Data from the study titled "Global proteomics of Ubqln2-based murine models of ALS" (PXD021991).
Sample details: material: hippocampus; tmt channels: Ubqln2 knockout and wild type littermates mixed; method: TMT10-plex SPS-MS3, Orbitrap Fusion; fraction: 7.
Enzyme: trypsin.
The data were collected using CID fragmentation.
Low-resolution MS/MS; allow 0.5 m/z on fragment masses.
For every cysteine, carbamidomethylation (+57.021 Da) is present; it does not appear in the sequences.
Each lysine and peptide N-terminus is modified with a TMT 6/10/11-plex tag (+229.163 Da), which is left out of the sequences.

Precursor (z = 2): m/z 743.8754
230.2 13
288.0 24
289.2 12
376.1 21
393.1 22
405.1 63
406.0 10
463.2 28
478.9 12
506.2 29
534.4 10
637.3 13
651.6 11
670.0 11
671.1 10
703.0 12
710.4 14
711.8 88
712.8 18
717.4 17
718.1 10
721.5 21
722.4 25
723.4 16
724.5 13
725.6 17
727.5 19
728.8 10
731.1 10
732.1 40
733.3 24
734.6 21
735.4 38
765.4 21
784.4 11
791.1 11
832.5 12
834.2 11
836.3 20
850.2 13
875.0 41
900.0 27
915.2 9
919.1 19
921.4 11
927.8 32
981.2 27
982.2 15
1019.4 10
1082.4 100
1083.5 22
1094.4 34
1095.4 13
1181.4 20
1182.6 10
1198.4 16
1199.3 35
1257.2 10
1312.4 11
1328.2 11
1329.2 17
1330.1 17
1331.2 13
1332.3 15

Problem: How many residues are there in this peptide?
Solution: The peptide has 10 residues.

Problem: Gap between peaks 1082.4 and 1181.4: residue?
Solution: Delta = 99.0; match: valine (V) (residue mass 99.1).

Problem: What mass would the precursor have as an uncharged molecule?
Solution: With 1.00728 as the proton mass, (m/z − 1.00728) × 2 = 1485.736 Da.

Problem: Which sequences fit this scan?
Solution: YIMQAMDVMR
Confidence: 99%

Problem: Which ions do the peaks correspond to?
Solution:
b7: 1082.4
y3: 405.1
y9: 1094.4
b2: 506.2
y8: 981.2
y2-H2O: 288.0
b1: 393.1
b7 isotope: 1083.5
precursor-H2O++: 734.6
b4: 765.4
b5: 836.3
b8: 1181.4
y8 isotope: 982.2
y9 isotope: 1095.4
b3: 637.3
y7: 850.2
b9: 1312.4
b8 isotope: 1182.6
y3 isotope: 406.0

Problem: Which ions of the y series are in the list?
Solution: y3, y7, y8 and y9.

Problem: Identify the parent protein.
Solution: Phosphatidylinositol 3,4,5-trisphosphate-dependent Rac exchanger 2 protein (Prex2, Q3LAC4, Mus musculus), residues 1550 to 1559.

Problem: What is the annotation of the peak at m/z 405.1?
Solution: Ion: y3. m/z: 405.1. Corresponds to the last 3 residues (VMR), charge 1+.